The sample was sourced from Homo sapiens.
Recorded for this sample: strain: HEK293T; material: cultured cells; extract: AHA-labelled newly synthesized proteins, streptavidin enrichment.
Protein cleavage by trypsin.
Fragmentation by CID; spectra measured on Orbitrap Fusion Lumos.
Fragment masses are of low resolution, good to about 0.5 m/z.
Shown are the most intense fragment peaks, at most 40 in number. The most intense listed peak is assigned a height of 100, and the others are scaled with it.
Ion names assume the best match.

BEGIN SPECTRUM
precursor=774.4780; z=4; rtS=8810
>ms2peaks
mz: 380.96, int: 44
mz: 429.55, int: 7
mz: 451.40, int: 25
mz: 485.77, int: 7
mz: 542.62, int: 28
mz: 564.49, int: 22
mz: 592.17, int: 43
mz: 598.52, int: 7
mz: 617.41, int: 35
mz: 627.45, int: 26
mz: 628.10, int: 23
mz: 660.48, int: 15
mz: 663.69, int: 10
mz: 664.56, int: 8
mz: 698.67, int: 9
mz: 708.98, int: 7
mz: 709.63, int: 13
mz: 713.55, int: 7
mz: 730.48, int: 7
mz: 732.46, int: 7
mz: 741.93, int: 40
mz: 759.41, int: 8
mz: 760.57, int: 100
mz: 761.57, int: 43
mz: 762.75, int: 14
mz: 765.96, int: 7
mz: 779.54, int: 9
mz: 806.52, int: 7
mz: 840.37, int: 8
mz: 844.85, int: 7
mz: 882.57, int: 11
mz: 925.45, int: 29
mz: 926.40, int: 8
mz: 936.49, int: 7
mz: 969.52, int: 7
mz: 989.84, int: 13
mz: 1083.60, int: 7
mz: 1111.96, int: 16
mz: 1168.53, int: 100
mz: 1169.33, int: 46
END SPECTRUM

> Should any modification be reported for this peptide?
Yes. Present: a TMTpro tag on the N-terminus, a TMTpro tag on K12 and a TMTpro tag on K20.

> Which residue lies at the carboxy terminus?
Lysine, symbol K.

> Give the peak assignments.
451.40: y1 +K[TMTpro] | 564.49: y2 +L | 663.69: y3 +V | 840.37: y9^2 | 779.54: y15^3 | 542.62: b8^2 | 592.17: b9^2 +V | 627.45: b10^2 +A | 708.98: b11^2 +Y | 925.45: b12^2 +K[TMTpro] | 989.84: b13^2 +E | 1111.96: b15^2 +DE | 380.96: y4^2 or b5^2 | 760.57: y4 or b5 | 1168.53: y15^2 or b16^2

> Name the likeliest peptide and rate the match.
[TMTpro]-TLAGLPLLVAYK[TMTpro]EDEIPVLK[TMTpro] [0.99]